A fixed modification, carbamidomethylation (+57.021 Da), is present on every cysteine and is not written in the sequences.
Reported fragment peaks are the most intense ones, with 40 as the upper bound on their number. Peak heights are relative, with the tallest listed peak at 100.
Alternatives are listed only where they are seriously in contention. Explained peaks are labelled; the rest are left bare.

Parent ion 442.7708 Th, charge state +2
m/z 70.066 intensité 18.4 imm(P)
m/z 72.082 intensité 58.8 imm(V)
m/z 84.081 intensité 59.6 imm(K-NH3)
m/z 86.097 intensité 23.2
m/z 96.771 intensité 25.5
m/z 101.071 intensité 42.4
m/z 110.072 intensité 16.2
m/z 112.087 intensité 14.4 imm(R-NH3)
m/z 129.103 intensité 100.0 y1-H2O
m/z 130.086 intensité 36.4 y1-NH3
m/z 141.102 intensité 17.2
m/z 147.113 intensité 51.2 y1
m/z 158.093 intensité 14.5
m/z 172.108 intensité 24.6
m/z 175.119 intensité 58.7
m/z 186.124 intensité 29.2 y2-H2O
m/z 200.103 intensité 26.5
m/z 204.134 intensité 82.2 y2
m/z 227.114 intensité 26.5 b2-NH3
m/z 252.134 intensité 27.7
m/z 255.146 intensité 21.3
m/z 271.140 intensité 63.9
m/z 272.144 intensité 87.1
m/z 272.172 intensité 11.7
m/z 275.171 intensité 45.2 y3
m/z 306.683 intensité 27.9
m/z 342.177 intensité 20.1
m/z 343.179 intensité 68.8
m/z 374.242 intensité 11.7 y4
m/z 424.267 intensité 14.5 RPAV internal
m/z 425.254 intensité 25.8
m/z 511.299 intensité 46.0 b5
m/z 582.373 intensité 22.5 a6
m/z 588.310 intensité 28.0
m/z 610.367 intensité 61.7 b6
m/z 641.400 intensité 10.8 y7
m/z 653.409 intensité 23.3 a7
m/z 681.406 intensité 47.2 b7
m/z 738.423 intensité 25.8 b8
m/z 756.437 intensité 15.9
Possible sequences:
* SRPAVVAGK | very high
Modifications: none
Chemical formula: C38H69N13O11
Theoretical neutral mass: 883.5240 Da
Mass error: +3.5 ppm
Bond coverage: 5 of 8
Observed mass: 883.527 Da
Peptide ends: one end was not made by the enzyme
Residues whose order the peaks leave open: S1-R2, P3-V5

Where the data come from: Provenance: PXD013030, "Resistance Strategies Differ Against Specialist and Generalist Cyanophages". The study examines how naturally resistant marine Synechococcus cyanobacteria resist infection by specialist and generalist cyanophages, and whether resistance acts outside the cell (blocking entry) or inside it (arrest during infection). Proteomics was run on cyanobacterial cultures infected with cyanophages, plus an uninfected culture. Sample conditions: organism: Synechococcus; treatment: cyanophage infection. The proteins were cleaved with trypsin. Spectra from Q Exactive, fragmentation method HCD.